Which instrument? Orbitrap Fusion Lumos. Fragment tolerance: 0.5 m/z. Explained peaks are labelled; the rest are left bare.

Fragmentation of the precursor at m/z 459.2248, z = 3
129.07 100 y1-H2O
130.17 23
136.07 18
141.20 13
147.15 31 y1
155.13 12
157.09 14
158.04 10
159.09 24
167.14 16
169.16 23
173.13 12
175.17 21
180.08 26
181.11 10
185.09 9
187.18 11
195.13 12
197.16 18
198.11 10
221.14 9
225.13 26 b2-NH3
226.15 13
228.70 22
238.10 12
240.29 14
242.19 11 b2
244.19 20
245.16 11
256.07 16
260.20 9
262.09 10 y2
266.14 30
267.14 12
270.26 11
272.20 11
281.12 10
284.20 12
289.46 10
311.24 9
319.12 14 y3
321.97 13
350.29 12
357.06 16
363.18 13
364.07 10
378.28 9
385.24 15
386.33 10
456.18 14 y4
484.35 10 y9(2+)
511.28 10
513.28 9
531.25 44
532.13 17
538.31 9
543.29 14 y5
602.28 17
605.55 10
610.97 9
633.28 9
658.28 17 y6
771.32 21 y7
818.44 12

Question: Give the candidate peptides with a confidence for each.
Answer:
1. LKS[+79.9663]PVLDSHGDK	99%

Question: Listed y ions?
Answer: y1, y2, y3, y4, y5, y6, y7 and y9.